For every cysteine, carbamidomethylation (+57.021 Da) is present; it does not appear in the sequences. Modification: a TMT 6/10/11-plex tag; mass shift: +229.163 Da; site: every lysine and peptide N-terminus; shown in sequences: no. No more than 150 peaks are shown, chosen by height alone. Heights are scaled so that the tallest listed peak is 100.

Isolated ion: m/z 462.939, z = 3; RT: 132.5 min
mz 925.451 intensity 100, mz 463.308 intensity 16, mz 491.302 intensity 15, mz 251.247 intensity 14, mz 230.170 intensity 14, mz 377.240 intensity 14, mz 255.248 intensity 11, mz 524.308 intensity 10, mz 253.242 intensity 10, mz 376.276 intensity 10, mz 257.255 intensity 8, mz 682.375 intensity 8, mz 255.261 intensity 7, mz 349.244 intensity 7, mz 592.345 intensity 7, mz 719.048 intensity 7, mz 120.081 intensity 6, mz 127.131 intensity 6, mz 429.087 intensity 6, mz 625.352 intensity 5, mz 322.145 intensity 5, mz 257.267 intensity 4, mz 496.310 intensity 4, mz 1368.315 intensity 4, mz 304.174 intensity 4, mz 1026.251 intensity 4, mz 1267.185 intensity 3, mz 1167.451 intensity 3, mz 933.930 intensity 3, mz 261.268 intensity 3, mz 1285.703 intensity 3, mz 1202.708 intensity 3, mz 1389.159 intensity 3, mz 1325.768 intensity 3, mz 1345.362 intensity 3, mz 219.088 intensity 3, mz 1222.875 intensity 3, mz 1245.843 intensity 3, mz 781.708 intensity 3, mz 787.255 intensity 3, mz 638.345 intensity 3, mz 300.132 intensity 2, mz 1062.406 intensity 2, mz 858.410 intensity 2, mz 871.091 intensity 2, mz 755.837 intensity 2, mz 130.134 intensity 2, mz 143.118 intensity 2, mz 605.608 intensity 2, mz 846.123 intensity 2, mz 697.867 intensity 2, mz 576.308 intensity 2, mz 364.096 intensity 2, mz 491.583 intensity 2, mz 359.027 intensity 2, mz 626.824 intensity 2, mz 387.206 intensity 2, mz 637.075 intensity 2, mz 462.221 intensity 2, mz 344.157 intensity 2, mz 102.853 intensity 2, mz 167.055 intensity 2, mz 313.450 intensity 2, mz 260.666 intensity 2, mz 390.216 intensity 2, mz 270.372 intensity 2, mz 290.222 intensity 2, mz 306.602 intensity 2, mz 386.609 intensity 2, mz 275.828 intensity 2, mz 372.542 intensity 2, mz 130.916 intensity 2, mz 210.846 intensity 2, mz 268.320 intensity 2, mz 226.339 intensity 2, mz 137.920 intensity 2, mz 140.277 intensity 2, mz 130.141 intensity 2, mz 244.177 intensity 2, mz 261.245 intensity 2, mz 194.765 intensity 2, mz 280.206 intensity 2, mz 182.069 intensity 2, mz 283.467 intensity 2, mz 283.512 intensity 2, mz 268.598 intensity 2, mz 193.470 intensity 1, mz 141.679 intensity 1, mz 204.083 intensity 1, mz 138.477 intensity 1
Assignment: FFTGLTDK (prob. 99%)
Elemental formula: C60[13C]8H105N11[15N]2O17
Theoretical neutral mass: 1385.7960 Da
Precursor neutral mass: 1385.795 Da
Residues the ladder does not order: none
Annotation: 376.276 = y1; 491.302 = y2; 592.345 = y3; 377.240 = b1; 524.308 = b2; 625.352 = b3; 682.375 = b4; 349.244 = a1; 496.310 = a2; 120.081 = immonium F; 230.170 = whole tag; 127.131 = reporter; 130.134 = reporter; 130.141 = reporter

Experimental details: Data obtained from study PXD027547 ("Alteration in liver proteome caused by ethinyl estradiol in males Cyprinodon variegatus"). Sampled organism(s): Cyprinodon variegatus. Liver proteins extracted in urea/thiourea/CHAPS by sonication, acetone precipitated, trypsin digested, TMT10-plex labelled, pooled, high-pH reversed-phase fractionated into 8 fractions; nanoLC (EASY-nLC) ESI-MS/MS on LTQ Orbitrap Elite. Conditions of this sample: run type: fraction series; material: liver; sex: male; TMT mix: 5 ethinyl estradiol 100 ng/L pools and 5 solvent control (DMSO) pools; time: 7 days exposure. Proteolysis was carried out with trypsin. Measured on LTQ Orbitrap Elite.